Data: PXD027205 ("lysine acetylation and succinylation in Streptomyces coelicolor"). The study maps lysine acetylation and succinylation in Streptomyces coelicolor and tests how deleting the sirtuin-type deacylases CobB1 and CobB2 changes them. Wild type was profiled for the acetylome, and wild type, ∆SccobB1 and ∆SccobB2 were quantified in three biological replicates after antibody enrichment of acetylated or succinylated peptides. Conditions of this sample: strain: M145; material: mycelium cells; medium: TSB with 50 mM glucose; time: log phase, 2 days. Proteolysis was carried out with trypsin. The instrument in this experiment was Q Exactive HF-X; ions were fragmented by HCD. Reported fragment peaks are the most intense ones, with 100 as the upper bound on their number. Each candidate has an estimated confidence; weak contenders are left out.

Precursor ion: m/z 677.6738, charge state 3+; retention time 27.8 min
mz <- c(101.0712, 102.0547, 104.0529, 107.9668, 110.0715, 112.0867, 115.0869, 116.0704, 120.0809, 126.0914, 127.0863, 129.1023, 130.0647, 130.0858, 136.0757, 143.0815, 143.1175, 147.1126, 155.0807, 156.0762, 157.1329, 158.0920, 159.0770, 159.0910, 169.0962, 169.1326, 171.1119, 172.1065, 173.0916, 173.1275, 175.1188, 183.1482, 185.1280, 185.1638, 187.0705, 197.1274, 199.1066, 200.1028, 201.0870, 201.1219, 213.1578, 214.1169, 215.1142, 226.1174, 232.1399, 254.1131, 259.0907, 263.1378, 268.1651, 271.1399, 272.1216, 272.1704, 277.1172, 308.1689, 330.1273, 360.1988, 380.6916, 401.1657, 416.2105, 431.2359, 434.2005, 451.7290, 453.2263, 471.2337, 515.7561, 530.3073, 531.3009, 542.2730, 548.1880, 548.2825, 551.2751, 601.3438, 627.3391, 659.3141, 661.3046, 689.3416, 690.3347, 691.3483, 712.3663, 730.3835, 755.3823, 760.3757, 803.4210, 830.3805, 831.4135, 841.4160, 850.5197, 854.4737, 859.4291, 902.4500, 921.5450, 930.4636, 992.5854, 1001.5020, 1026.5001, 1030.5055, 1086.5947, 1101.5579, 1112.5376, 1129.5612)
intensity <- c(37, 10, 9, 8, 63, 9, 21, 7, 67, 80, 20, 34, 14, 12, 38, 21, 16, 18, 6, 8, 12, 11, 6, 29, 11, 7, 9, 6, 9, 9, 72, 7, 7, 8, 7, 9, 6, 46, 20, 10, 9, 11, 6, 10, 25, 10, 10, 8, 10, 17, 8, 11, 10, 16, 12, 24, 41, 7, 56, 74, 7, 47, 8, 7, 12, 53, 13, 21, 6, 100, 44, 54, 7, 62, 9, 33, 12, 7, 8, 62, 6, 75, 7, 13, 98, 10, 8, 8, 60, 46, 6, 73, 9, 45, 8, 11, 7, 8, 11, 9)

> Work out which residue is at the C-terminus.
R, that is, arginine.

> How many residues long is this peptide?
Residues: 19.

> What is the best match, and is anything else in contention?
HK[Acetyl]YAFAAAQAAEEAVAQGR [0.99]

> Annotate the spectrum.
{"imm Q": 101.0712, "imm E": 102.0547, "imm H": 110.0715, "imm R-NH3": 112.0867, "AA-CO internal": 115.0869, "imm F": 120.0809, "imm K(ac)-NH3": 126.0914, "imm Y": 136.0757, "AA internal": 143.0815, "imm K(ac)": 143.1175, "y1-NH3": 158.0920, "AV internal": 171.1119, "AQ-CO internal": 172.1065, "AE-CO internal": 173.0916, "y1": 175.1188, "AQ internal": 200.1028, "AE internal": 201.0870, "AAA internal": 214.1169, "y2-NH3": 215.1142, "y2": 232.1399, "AAE-H2O internal": 254.1131, "EE internal": 259.0907, "AAQ internal": 271.1399, "AAE internal": 272.1216, "b2": 308.1689, "AEE internal": 330.1273, "y3": 360.1988, "b6^2": 380.6916, "AAEE internal": 401.1657, "b7^2": 416.2105, "y4": 431.2359, "b8^2": 451.7290, "b3-H2O": 453.2263, "b3": 471.2337, "b9^2": 515.7561, "y5": 530.3073, "b4": 542.2730, "b10^2": 551.2751, "y6": 601.3438, "b5": 689.3416, "y7-H2O": 712.3663, "y7": 730.3835, "b6": 760.3757, "a7": 803.4210, "b7": 831.4135, "y8-H2O": 841.4160, "y8": 859.4291, "b8": 902.4500, "y9": 930.4636, "y10": 1001.5020, "b9": 1030.5055, "b10": 1101.5579, "y11-NH3": 1112.5376, "y11": 1129.5612}

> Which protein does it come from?
Thioredoxin domain-containing protein (SCO1544, Q9L265), residues 76 to 94.

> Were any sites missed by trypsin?
Missed sites: 0.